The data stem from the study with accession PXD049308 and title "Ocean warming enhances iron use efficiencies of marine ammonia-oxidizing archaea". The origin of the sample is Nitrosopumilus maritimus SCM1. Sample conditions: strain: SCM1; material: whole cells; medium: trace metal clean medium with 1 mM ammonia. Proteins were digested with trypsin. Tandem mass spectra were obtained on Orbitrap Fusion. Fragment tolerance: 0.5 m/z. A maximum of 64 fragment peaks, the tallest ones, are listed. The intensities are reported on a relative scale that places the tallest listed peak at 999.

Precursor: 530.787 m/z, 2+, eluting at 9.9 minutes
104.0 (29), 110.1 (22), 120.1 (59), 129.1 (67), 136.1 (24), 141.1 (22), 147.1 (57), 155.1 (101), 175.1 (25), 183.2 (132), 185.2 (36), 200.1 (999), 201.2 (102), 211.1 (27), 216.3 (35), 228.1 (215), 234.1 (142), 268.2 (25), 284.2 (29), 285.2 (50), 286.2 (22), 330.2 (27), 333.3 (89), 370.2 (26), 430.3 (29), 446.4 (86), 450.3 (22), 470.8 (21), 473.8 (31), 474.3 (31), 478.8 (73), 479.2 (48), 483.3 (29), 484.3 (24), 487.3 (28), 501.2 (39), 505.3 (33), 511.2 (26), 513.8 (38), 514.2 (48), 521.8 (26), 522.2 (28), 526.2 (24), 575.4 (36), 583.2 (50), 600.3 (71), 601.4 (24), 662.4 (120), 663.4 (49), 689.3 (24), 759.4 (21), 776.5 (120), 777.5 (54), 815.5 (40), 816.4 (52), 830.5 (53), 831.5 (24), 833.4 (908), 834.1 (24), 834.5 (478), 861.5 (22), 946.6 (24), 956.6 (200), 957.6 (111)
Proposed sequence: NLGNSELVSK [99%]
Molecular formula: C44H77N13O17
Calculated mass: 1059.5560 Da
Explained intensity: 58%
Bond coverage: 9 of 9
From protein: Leucine--tRNA ligase (leuS, A9A564)
Precursor neutral mass: 1059.559 Da
Peak labels:
104.0 29 n/a
110.1 22 n/a
120.1 59 n/a
129.1 67 y1-H2O
136.1 24 n/a
141.1 22 n/a
147.1 57 y1
155.1 101 n/a
175.1 25 n/a
183.2 132 n/a
185.2 36 n/a
200.1 999 a2
201.2 102 n/a
211.1 27 b2-NH3
216.3 35 n/a
228.1 215 b2
234.1 142 y2
268.2 25 b3-NH3
284.2 29 n/a
285.2 50 b3
286.2 22 n/a
330.2 27 n/a
333.3 89 y3
370.2 26 n/a
430.3 29 n/a
446.4 86 y4
450.3 22 n/a
470.8 21 n/a
473.8 31 y9²⁺
474.3 31 n/a
478.8 73 n/a
479.2 48 n/a
483.3 29 n/a
484.3 24 n/a
487.3 28 n/a
501.2 39 n/a
505.3 33 n/a
511.2 26 n/a
513.8 38 n/a
514.2 48 n/a
521.8 26 n/a
522.2 28 n/a
526.2 24 n/a
575.4 36 y5
583.2 50 n/a
600.3 71 n/a
601.4 24 n/a
662.4 120 y6
663.4 49 y6 13C
689.3 24 n/a
759.4 21 y7-NH3
776.5 120 y7
777.5 54 y7 13C
815.5 40 y8-H2O
816.4 52 y8-NH3
830.5 53 n/a
831.5 24 n/a
833.4 908 y8
834.1 24 n/a
834.5 478 n/a
861.5 22 n/a
946.6 24 y9
956.6 200 n/a
957.6 111 n/a